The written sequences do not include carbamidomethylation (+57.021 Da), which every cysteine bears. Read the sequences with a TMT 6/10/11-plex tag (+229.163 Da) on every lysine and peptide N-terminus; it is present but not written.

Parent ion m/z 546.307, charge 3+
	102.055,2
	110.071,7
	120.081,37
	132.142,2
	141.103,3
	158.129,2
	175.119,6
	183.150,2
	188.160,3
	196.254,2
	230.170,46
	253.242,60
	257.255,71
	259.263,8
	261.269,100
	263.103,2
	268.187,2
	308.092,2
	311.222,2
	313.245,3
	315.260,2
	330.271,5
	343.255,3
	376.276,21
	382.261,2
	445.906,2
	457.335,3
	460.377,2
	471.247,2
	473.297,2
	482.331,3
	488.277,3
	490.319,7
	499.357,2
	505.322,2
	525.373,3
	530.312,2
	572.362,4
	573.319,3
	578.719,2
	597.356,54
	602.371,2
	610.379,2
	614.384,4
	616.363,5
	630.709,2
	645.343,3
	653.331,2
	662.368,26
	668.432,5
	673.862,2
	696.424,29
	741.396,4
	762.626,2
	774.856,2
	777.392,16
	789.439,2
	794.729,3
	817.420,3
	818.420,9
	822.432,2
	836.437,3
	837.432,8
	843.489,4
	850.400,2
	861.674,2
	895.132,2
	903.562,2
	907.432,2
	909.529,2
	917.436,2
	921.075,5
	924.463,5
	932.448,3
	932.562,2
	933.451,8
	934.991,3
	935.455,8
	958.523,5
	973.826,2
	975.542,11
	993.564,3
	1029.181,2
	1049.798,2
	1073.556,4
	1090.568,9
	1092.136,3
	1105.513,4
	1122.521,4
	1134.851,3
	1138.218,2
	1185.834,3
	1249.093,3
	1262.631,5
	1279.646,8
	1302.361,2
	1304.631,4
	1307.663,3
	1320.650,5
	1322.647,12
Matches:
* LRDVFDN(+0.98)GNK	secure, 99%
Chemical formula: C66[13C]8H119N17[15N]2O22
Matched intensity: 39%
Cleavages seen: 9 of 9
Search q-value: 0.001
Protein match: Ribosomal protein S6 kinase (MGAL_10B027742, A0A8B6C8G8)
Taxon: Mytilus galloprovincialis
Measured neutral mass: 1635.899 Da
Fragment ions: 120.081 F immonium, 230.170 cleaved tag, 315.260 a1, 343.255 b1, 376.276 y1, 473.297 y2-NH3, 482.331 b2-NH3, 488.277 b6^2, 490.319 y2, 499.357 b2, 530.312 y3-NH3, 597.356 b3-NH3, 614.384 b3, 645.343 y4-NH3, 662.368 y4, 696.424 b4-NH3, 777.392 y5, 843.489 b5-NH3, 907.432 y6-NH3, 924.463 y6, 958.523 b6-NH3, 975.542 b6, 1073.556 b7-NH3, 1090.568 b7

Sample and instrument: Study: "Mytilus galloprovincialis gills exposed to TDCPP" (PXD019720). Species sampled: Mytilus galloprovincialis. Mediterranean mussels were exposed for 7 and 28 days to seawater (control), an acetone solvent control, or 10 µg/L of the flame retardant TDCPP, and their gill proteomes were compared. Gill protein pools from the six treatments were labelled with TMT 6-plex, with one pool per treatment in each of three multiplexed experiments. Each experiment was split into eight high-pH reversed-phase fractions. Protease used: trypsin. The mass spectrometer was LTQ Orbitrap Elite.